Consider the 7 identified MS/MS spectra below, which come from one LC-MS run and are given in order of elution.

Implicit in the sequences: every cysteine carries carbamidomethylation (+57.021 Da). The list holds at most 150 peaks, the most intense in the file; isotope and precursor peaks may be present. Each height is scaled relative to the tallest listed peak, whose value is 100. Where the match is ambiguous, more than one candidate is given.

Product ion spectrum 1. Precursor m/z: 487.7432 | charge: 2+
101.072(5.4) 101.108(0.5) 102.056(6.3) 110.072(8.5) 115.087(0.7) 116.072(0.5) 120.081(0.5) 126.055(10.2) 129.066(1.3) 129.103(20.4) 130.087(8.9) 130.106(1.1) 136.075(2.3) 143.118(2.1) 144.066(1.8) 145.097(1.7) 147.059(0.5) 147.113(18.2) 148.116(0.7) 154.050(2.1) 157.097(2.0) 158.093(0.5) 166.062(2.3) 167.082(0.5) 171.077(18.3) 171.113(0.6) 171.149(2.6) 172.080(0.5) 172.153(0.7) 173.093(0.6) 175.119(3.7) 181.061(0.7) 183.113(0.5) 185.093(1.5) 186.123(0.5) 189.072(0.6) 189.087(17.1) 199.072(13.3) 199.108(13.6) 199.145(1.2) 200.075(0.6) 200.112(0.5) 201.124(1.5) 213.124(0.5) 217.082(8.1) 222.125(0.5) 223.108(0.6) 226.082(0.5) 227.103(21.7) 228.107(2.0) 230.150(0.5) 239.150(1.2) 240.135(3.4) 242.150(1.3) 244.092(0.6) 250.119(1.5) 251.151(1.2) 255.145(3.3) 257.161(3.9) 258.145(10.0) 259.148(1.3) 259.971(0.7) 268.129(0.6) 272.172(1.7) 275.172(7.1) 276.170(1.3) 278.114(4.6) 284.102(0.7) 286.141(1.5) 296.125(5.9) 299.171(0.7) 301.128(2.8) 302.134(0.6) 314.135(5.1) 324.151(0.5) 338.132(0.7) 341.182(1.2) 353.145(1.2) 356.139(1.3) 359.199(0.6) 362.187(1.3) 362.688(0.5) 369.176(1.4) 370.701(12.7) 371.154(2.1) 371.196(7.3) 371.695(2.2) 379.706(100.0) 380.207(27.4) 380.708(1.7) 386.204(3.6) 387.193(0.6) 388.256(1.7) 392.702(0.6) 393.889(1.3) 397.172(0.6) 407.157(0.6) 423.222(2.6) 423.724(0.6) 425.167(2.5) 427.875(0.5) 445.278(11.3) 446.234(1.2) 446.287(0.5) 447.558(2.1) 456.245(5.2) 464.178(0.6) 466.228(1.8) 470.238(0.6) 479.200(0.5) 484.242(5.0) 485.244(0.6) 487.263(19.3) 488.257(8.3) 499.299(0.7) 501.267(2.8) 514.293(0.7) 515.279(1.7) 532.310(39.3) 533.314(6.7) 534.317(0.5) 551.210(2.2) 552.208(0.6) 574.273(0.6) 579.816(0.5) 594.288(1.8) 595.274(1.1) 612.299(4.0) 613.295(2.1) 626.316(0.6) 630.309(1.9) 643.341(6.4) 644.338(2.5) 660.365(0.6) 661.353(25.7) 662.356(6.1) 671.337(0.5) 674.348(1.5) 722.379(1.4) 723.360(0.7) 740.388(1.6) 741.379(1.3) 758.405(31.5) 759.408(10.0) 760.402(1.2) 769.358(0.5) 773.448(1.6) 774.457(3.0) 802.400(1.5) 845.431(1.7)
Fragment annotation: 147.113 y1 +K, 275.172 y2 +Q, 388.256 y3 +L, 445.278 y4 +G, 532.310 y5 +S, 661.353 y6 +E, 758.405 y7 +P, 379.706 y7++, 845.431 y8 +S, 423.222 y8++, 217.082 b2 +ES, 314.135 b3 +P, 129.103 y1-H2O, 130.087 y1-NH3, 257.161 y2-H2O, 258.145 y2-NH3, 515.279 y5-NH3, 643.341 y6-H2O, 740.388 y7-H2O, 741.379 y7-NH3, 370.701 y7-H2O++, 371.196 y7-NH3++, 199.072 b2-H2O, 296.125 b3-H2O, 425.167 b4-H2O, 102.056 a1, 189.087 a2, 286.141 a3, 143.118 int(GL-CO), 157.097 int(SP-CO), 167.082 int(SP-H2O), 171.113 int(GL), 185.093 int(SP), 199.108 int(PE-CO), 227.103 int(PE), 242.150 int(LQ), 299.171 int(GLQ), 371.154 int(PESG), 386.204 int(SGLQ), 484.242 int(PESGL), 612.299 int(PESGLQ), 101.072 imm. Q, 101.108 imm. K, 130.106 y1-H2O iso1, 148.116 y1 iso1, 200.075 b2-H2O iso1, 200.112 int(PE-CO) iso1, 228.107 int(PE) iso1, 259.148 y2-NH3 iso1, 371.695 y7-NH3++ iso1, 380.207 y7++ iso1, 380.708 y7++ iso2, 423.724 y8++ iso1, 485.244 int(PESGL) iso1, 533.314 y5 iso1, 534.317 y5 iso2, 662.356 y6 iso1, 759.408 y7 iso1
Sequence: ESPESGLQK (high)
Residues the ladder does not order: none

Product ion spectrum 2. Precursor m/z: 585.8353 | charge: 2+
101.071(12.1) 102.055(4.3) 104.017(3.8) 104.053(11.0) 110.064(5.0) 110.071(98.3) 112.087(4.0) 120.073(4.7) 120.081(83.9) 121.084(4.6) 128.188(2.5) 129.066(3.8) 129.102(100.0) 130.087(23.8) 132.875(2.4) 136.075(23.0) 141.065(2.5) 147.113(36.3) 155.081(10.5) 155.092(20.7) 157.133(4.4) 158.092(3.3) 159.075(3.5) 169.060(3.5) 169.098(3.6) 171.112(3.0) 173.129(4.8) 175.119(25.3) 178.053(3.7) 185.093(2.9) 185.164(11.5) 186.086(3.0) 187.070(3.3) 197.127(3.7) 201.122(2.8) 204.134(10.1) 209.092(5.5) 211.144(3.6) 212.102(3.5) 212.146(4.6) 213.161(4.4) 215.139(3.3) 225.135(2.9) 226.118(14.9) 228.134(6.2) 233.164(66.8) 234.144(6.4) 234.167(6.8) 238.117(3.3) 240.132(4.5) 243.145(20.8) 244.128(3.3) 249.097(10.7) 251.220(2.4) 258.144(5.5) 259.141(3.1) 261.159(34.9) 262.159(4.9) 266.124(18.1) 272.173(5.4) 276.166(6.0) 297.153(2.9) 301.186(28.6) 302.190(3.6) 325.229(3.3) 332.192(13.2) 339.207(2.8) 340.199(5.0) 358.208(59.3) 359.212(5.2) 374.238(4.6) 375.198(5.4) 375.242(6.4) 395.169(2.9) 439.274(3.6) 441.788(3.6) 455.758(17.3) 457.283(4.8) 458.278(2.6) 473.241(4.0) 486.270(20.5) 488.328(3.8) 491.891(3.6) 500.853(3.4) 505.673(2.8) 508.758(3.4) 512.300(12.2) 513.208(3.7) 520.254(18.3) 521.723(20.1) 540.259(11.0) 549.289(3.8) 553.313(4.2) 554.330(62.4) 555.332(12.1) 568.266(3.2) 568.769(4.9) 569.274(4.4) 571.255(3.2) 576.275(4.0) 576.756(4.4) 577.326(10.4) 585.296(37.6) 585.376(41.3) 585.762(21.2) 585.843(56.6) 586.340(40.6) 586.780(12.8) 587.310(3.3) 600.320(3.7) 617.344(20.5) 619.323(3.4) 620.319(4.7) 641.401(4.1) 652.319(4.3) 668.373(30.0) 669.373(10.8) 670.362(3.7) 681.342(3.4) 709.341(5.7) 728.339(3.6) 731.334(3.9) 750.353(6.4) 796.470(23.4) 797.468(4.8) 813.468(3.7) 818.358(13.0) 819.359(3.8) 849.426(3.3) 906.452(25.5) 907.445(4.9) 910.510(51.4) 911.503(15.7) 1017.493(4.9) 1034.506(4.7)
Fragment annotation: 147.113 y1 +K, 204.134 y2 +G, 301.186 y3 +P, 358.208 y4 +G, 554.330 y6 +PV, 668.373 y7 +N, 796.470 y8 +K, 910.510 y9 +N, 455.758 y9++, 512.300 y10++ +L, 261.159 b2 +FL, 375.198 b3 +N, 617.344 b5 +KN, 813.468 b7 +PV, 129.102 y1-H2O, 130.087 y1-NH3, 340.199 y4-H2O, 243.145 b2-H2O, 486.270 b4-NH3, 600.320 b5-NH3, 233.164 a2, 577.326 parent-NH3++, 155.081 int(GP), 197.127 int(PV), 212.102 int(NP), 228.134 int(LN), 120.081 imm. F, 121.084 imm. F iso1, 234.167 a2 iso1, 262.159 b2 iso1, 302.190 y3 iso1, 359.212 y4 iso1, 555.332 y6 iso1, 669.373 y7 iso1, 797.468 y8 iso1
Sequence: FLNKNPVGPGK (high)
Residues the ladder does not order: P6-V7

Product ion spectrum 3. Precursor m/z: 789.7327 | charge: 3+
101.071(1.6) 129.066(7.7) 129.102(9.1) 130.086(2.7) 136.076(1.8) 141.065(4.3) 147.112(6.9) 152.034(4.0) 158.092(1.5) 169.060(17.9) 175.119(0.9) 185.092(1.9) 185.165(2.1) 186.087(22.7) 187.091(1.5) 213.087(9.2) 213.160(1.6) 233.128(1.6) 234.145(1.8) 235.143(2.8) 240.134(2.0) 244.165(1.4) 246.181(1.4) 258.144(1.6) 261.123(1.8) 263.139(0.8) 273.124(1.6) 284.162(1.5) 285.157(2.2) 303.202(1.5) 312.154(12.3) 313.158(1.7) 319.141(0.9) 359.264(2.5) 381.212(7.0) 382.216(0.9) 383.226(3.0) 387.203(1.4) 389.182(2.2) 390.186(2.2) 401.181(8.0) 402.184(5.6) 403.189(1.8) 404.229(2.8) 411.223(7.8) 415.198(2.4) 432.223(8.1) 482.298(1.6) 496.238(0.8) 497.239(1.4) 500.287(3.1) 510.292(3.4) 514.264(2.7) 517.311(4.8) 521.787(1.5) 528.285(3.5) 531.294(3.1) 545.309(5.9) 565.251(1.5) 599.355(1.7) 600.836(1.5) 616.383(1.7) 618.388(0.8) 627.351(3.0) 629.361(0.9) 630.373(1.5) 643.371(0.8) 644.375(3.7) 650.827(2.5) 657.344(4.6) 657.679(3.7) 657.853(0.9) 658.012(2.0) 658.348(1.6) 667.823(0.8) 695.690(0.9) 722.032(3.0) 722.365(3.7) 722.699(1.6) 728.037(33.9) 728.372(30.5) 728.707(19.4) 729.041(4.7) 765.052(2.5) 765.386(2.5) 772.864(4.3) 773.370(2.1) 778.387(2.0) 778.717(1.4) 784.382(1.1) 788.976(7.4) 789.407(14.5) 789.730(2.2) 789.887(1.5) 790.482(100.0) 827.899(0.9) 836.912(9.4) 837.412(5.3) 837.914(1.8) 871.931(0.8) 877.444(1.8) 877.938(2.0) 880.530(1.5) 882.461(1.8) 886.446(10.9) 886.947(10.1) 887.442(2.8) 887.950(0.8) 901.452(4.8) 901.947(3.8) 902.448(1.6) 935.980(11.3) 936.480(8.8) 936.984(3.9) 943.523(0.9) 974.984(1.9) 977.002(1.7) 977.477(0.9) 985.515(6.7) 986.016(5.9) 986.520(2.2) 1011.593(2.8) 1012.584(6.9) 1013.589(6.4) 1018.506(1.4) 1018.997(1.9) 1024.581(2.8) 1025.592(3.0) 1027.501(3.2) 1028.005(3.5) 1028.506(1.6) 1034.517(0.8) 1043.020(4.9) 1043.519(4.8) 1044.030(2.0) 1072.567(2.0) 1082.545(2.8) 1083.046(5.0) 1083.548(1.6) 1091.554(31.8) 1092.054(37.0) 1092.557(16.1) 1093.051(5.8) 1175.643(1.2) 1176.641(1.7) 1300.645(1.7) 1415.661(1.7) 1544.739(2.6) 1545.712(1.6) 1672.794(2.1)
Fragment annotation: 147.112 y1 +K, 234.145 y2 +S, 381.212 y3 +F, 496.238 y4 +D, 521.787 y8++, 1300.645 y10 +EE, 650.827 y10++, 772.864 y12++ +ED, 836.912 y13++ +K, 886.446 y14++ +V, 935.980 y15++ +V, 985.515 y16++ +V, 1043.020 y17++ +D, 695.690 y17+++, 1091.554 y18++ +P, 728.037 y18+++, 186.087 b2 +GQ, 497.239 b5 +PDV, 129.102 y1-H2O, 130.086 y1-NH3, 827.899 y13-H2O++, 877.444 y14-H2O++, 977.002 y16-NH3++, 1034.517 y17-NH3++, 1082.545 y18-H2O++, 1083.046 y18-NH3++, 169.060 b2-NH3, 158.092 a2, 789.730 parent+++, 185.092 int(PD-CO), 213.087 int(PD), 240.134 int(KE-H2O), 258.144 int(KE), 312.154 int(PDV), 411.223 int(PDVV), 510.292 int(PDVVV), 101.071 imm. Q, 136.076 imm. Y, 187.091 b2 iso1, 313.158 int(PDV) iso1, 382.216 y3 iso1, 728.372 y18+++ iso1, 728.707 y18+++ iso2, 729.041 y18+++ iso3, 773.370 y12++ iso1, 837.412 y13++ iso1, 837.914 y13++ iso2, 877.938 y14-H2O++ iso1, 886.947 y14++ iso1, 887.442 y14++ iso2, 887.950 y14++ iso3, 936.480 y15++ iso1, 936.984 y15++ iso2, 986.016 y16++ iso1, 986.520 y16++ iso2, 1043.519 y17++ iso1, 1083.548 y18-NH3++ iso1, 1092.054 y18++ iso1, 1092.557 y18++ iso2, 1093.051 y18++ iso3
Sequence: GQPDVVVKEDEEYKRVDFSK (high)
Residues the ladder does not order: G1-Q2, E9-D10, Y13-V16

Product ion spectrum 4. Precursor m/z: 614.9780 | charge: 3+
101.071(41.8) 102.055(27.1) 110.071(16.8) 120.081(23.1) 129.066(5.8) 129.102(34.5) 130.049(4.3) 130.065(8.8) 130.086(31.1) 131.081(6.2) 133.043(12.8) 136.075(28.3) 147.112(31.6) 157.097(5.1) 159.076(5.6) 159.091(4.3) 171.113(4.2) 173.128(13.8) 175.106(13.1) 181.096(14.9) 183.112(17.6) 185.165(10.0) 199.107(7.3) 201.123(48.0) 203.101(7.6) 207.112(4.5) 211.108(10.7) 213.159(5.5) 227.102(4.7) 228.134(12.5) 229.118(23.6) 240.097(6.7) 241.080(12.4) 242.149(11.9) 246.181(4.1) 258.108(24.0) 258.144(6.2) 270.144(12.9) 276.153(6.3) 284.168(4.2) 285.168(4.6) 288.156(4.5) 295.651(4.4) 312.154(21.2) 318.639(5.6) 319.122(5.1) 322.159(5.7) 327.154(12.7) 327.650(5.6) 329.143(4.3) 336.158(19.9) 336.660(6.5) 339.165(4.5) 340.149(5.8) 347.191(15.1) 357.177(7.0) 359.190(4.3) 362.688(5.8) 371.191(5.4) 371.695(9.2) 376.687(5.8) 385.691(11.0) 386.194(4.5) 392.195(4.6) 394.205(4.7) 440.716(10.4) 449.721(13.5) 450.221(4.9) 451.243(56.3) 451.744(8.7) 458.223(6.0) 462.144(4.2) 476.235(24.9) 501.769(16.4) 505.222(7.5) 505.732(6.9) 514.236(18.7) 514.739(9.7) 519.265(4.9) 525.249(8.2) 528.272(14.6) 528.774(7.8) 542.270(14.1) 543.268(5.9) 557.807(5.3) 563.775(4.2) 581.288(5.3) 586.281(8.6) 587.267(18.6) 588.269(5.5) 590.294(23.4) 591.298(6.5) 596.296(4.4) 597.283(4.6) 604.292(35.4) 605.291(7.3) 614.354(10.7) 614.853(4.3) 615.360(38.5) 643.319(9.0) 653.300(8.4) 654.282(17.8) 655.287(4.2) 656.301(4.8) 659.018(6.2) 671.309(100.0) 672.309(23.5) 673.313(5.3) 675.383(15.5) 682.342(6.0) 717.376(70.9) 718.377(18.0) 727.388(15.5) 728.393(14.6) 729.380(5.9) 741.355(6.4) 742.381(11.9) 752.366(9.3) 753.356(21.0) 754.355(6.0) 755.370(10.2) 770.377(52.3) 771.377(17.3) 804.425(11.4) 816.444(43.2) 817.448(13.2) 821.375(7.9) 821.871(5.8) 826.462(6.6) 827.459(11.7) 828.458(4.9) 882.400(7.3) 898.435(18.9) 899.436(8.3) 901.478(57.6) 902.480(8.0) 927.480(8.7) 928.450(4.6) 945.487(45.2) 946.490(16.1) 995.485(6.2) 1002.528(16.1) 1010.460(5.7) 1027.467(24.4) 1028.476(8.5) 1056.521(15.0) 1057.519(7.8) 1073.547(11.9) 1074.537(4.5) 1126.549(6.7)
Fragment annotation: 147.112 y1 +K, 276.153 y2 +E, 347.191 y3 +A, 476.235 y4 +E, 604.292 y5 +Q, 717.376 y6 +L, 359.190 y6++, 816.444 y7 +V, 945.487 y8 +E, 1073.547 y9 +Q, 285.168 b2 +QR, 542.270 b4 +QE, 671.309 b5 +E, 336.158 b5++, 770.377 b6 +V, 385.691 b6++, 898.435 b7 +Q, 449.721 b7++, 1126.549 b9 +EV, 563.775 b9++, 129.102 y1-H2O, 130.086 y1-NH3, 258.144 y2-H2O, 458.223 y4-H2O, 586.281 y5-H2O, 587.267 y5-NH3, 927.480 y8-H2O, 1056.521 y9-NH3, 528.272 y9-H2O++, 653.300 b5-H2O, 654.282 b5-NH3, 327.154 b5-H2O++, 752.366 b6-H2O, 753.356 b6-NH3, 376.687 b6-H2O++, 440.716 b7-H2O++, 1010.460 b8-NH3, 505.732 b8-NH3++, 101.071 a1, 643.319 a5, 742.381 a6, 185.165 int(VL-CO), 201.123 int(EV-CO), 211.108 int(EV-H2O), 213.159 int(VL), 228.134 int(VQ), 229.118 int(EV), 240.097 int(QE-H2O), 242.149 int(LQ), 258.108 int(QE), 329.143 int(QEA), 339.165 int(EVQ-H2O), 357.177 int(EVQ), 371.191 int(LQE), 102.055 imm. E, 336.660 b5++ iso1, 386.194 b6++ iso1, 450.221 b7++ iso1, 528.774 y9-H2O++ iso1, 543.268 b4 iso1, 588.269 y5-NH3 iso1, 605.291 y5 iso1, 655.287 b5-NH3 iso1, 672.309 b5 iso1, 673.313 b5 iso2, 718.377 y6 iso1, 754.355 b6-NH3 iso1, 771.377 b6 iso1, 817.448 y7 iso1, 899.436 b7 iso1, 946.490 y8 iso1, 1057.519 y9-NH3 iso1
Sequence: QRQEEVQEVLQEAEK (high)
Residues the ladder does not order: Q1-R2, Q3-E4

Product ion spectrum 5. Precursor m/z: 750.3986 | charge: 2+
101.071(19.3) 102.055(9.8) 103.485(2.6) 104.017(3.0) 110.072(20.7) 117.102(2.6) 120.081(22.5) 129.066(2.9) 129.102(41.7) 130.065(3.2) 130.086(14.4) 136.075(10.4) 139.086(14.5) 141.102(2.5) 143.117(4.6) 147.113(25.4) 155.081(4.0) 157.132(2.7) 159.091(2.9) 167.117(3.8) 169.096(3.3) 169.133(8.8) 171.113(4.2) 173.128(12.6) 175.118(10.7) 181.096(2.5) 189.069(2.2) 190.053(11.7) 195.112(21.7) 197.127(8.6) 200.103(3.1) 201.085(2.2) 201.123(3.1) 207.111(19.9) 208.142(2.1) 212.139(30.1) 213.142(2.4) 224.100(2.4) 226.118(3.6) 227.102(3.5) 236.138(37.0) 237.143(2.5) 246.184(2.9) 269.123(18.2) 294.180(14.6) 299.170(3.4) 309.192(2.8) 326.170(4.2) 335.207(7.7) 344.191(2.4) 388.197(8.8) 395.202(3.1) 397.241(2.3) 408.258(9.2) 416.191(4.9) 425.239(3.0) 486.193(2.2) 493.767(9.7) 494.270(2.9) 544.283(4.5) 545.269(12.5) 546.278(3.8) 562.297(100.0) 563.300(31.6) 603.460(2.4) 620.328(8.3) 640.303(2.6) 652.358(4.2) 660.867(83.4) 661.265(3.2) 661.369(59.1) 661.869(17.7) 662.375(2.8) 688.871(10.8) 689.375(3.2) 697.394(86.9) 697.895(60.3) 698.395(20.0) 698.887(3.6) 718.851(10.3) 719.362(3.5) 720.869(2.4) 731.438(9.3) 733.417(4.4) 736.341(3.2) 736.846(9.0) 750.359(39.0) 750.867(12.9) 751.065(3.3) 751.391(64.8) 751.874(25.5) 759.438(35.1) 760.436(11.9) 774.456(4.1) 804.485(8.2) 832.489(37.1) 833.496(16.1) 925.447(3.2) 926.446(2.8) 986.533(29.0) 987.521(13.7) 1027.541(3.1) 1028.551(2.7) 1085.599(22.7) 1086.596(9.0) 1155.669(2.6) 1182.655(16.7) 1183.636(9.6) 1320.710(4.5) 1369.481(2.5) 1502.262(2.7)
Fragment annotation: 147.113 y1 +K, 294.180 y2 +F, 562.297 y5 +PGN, 774.456 y7 +LV, 986.533 y9 +PD, 493.767 y9++, 1085.599 y10 +V, 1182.655 y11 +P, 190.053 b1 +(+42.01)-M(+15.99), 129.102 y1-H2O, 130.086 y1-NH3, 545.269 y5-NH3, 269.123 int(PGN), 326.170 int(PDL), 416.191 int(PGNF), 425.239 int(VPDL), 120.081 imm. F, 494.270 y9++ iso1, 546.278 y5-NH3 iso1, 563.300 y5 iso1, 1086.596 y10 iso1
Sequence: (+42.01)-M(+15.99)KPVPDLVPGNFK (high)
Residues the ladder does not order: P5-D6, L7-V8, P9-N11

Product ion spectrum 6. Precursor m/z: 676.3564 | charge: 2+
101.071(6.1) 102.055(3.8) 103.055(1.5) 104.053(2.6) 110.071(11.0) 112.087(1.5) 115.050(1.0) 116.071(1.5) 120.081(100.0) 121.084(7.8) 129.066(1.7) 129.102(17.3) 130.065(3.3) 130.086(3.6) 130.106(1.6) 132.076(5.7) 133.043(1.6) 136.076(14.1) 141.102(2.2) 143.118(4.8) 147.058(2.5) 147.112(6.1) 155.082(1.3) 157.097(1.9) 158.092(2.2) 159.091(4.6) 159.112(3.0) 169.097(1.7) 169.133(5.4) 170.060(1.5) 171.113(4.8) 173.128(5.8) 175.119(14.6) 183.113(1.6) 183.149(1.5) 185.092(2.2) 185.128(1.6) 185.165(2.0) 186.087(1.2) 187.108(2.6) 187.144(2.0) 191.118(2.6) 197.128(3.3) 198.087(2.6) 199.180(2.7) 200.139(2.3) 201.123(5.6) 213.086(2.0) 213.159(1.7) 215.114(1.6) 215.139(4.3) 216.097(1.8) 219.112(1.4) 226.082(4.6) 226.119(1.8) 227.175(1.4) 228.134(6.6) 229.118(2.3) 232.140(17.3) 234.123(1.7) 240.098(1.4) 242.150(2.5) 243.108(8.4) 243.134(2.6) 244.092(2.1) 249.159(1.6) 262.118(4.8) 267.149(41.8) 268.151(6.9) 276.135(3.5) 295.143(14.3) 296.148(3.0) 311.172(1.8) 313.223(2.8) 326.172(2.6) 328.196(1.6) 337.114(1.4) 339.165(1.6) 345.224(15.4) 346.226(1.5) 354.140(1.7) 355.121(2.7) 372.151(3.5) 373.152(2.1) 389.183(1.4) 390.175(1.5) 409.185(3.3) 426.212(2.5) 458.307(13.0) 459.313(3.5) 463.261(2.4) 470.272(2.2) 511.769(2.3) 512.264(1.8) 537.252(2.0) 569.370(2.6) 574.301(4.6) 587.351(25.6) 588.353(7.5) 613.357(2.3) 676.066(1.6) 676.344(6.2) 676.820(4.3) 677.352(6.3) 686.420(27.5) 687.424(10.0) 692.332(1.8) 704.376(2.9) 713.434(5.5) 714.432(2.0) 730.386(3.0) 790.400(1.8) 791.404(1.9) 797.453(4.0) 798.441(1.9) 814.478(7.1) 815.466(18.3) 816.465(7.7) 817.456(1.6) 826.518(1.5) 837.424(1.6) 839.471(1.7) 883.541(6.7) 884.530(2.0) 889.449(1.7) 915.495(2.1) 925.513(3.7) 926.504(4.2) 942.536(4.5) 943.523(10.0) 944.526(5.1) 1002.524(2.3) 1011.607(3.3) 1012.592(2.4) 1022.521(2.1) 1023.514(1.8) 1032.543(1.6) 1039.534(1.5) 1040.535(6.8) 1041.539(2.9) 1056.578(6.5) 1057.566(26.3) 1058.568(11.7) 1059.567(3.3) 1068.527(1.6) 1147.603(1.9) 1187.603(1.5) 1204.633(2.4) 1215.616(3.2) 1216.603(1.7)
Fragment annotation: 175.119 y1 +R, 232.140 y2 +G, 345.224 y3 +L, 458.307 y4 +I, 587.351 y5 +E, 686.420 y6 +V, 815.466 y7 +Q(+0.98), 943.523 y8 +Q, 1057.566 y9 +N, 1204.633 y10 +F, 295.143 b2 +FF, 409.185 b3 +N, 537.252 b4 +Q, 158.092 y1-NH3, 215.114 y2-NH3, 328.196 y3-NH3, 797.453 y7-H2O, 798.441 y7-NH3, 925.513 y8-H2O, 926.504 y8-NH3, 463.261 y8-H2O++, 1040.535 y9-NH3, 1187.603 y10-NH3, 267.149 a2, 143.118 int(LG-CO), 171.113 int(LG), 199.180 int(IL-CO), 201.123 int(Q(+0.98)V-CO), 215.139 int(EI-CO), 227.175 int(IL), 229.118 int(Q(+0.98)V), 234.123 int(FN-CO), 243.108 int(NQ), 243.134 int(EI), 262.118 int(FN), 372.151 int(NQQ(+0.98)), 390.175 int(FNQ), 101.071 imm. Q, 102.055 imm. E, 112.087 imm. R-NH3, 120.081 imm. F, 121.084 imm. F iso1, 268.151 a2 iso1, 296.148 b2 iso1, 346.226 y3 iso1, 459.313 y4 iso1, 588.353 y5 iso1, 687.424 y6 iso1, 816.465 y7 iso1, 944.526 y8 iso1, 1041.539 y9-NH3 iso1, 1058.568 y9 iso1, 1059.567 y9 iso2
Sequence: FFNQQ(+0.98)VEILGR (fairly high)
Residues the ladder does not order: none

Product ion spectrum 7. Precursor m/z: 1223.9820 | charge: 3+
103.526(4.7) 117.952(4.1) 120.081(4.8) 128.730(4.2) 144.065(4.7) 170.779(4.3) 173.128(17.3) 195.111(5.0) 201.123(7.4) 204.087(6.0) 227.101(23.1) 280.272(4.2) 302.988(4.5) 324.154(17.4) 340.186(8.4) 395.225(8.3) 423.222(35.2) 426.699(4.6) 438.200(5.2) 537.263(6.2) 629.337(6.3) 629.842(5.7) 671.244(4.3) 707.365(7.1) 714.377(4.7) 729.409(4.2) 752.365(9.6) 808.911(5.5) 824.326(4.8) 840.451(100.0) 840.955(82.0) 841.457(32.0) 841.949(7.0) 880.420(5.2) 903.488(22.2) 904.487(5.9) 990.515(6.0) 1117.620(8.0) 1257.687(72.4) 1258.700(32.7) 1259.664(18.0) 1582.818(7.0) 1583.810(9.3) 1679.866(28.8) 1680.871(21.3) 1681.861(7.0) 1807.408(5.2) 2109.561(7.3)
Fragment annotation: 537.263 y5, 707.365 y7 +GL, 903.488 y9 +PV, 990.515 y10 +S, 1257.687 y13 +PGL, 629.337 y13++, 1582.818 y16 +PEV, 1679.866 y17 +P, 840.451 y17++, 201.123 b2 +TV, 729.409 b7, 1117.620 b10 +LFQ, 752.365 b13++ +CPE, 808.911 b14++ +L, 1259.664 b11-H2O, 173.128 a2, 195.111 int(PP), 227.101 int(PE), 324.154 int(PPE), 340.186 int(PEL), 423.222 int(PPEV), 714.377 int(PELLFN), 120.081 imm. F, 629.842 y13++ iso1, 840.955 y17++ iso1, 841.457 y17++ iso2, 904.487 y9 iso1, 1258.700 y13 iso1, 1583.810 y16 iso1, 1680.871 y17 iso1, 1681.861 y17 iso2
Sequence: TVTLGKELFQCPELLFNPPEVPGLSPVGLSTMAK (fairly high)
Residues the ladder does not order: T1-V2, T3-E7, L8-Q10, C11-E13, L15-N17, P19-V21, P22-L24, P26-V27, G28-L29, S30-K34

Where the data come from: The sample originates from Homo sapiens. Sample conditions: material: ejaculated spermatozoa. The protein sample was treated with trypsin for digestion. Note that fragmentation was by HCD.